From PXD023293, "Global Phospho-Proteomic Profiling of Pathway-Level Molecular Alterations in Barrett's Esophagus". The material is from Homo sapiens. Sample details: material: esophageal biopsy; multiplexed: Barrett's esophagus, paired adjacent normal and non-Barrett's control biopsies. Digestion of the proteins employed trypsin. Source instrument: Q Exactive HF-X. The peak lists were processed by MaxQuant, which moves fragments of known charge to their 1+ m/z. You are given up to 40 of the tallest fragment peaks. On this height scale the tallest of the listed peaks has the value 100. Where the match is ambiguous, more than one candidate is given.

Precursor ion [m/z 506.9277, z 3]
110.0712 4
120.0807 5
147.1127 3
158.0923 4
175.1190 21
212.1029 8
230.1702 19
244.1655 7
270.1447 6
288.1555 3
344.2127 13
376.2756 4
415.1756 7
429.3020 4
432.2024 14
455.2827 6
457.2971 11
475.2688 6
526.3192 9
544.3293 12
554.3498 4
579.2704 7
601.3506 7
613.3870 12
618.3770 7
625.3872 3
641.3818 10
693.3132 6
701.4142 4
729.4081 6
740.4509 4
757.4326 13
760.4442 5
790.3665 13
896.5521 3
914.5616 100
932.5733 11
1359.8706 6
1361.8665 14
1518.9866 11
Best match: (tmt)-NLSGQPNFPC(cam)R
Match confidence: very strong
Mass error: +0.1 ppm
Backbone bonds with an ion: 9 of 10
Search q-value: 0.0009
From protein: Transmembrane 9 superfamily member 3 (TM9SF3, Q9HD45)
Residues: 419-429
Taxon: Homo sapiens
Observed mass: 1517.761 Da
Fragment assignments:
110.0712 4 unknown
120.0807 5 immonium F
147.1127 3 unknown
158.0923 4 y1-NH3
175.1190 21 y1
212.1029 8 unknown
230.1702 19 whole tag
244.1655 7 unknown
270.1447 6 unknown
288.1555 3 unknown
344.2127 13 b1
376.2756 4 unknown
415.1756 7 y3-NH3
429.3020 4 a2
432.2024 14 y3
455.2827 6 unknown
457.2971 11 b2
475.2688 6 unknown
526.3192 9 b3-H2O
544.3293 12 b3
554.3498 4 unknown
579.2704 7 y4
601.3506 7 b4
613.3870 12 unknown
618.3770 7 unknown
625.3872 3 unknown
641.3818 10 unknown
693.3132 6 y5
701.4142 4 a5
729.4081 6 b5
740.4509 4 unknown
757.4326 13 unknown
760.4442 5 unknown
790.3665 13 y6
896.5521 3 unknown
914.5616 100 unknown
932.5733 11 unknown
1359.8706 6 unknown
1361.8665 14 unknown
1518.9866 11 unknown